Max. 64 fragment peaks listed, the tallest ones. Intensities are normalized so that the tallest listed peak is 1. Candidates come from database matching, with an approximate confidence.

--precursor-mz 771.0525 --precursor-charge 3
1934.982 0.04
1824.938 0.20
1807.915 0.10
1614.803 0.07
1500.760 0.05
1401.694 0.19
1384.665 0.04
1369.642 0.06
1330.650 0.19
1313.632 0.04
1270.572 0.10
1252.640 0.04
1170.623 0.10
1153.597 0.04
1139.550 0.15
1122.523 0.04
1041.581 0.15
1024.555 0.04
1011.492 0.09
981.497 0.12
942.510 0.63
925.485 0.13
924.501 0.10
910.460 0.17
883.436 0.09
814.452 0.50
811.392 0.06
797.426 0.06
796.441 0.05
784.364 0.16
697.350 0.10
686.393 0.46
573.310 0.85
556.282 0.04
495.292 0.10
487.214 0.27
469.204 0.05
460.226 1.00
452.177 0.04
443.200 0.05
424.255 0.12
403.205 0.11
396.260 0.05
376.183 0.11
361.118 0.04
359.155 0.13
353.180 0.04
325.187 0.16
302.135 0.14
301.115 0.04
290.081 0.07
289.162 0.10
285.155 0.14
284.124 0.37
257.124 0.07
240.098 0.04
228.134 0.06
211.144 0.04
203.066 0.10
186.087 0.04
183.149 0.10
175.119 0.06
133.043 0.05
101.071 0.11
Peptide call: DSVGQPINVAC[Carbamidomethyl]EVQQLLGNNR - 99%
Elemental formula: C95H159N31O34S | Precursor mass error: -1.3 ppm | Share of listed intensity explained: 88% | Bond coverage: 18 of 20 | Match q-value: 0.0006
Matched peaks:
mz,ion
101.071,immonium Q
133.043,immonium C(cam)
175.119,y1
183.149,PI-CO internal
186.087,GQ internal
203.066,b2
211.144,PI internal
228.134,IN internal
257.124,QQ internal
284.124,b3-H2O
285.155,VGQ internal
289.162,y2
290.081,C[Carbamidomethyl]E internal
302.135,b3
325.187,PIN internal
359.155,b4
361.118,AC[Carbamidomethyl]E internal
403.205,y3
424.255,PINV internal
443.200,y4-NH3
460.226,y4
469.204,b5-H2O
487.214,b5
495.292,PINVA internal
556.282,y5-NH3
573.310,y5
686.393,y6
697.350,b7
797.426,y7-NH3
811.392,b8
814.452,y7
910.460,b9
925.485,y8-NH3
942.510,y8
981.497,b10
1024.555,y9-NH3
1041.581,y9
1153.597,y10-NH3
1170.623,y10
1270.572,b12
1313.632,y11-NH3
1330.650,y11
1369.642,b13
1384.665,y12-NH3
1401.694,y12
1500.760,y13
1614.803,y14
1807.915,y16-NH3
1824.938,y16
1934.982,y17-H2O

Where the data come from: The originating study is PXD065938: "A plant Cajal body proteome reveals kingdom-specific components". Organism(s): Nicotiana benthamiana. Sample details: material: leaf nuclear fractions and isolated Cajal bodies; extract: fluorescence-activated sorted nuclei and particles, crosslink reversed; method: label-free, Orbitrap Exploris 480, top20 HCD; pooled peak list. Digestion: trypsin. Fragments with a clear isotope pattern were recalculated as singly charged ions.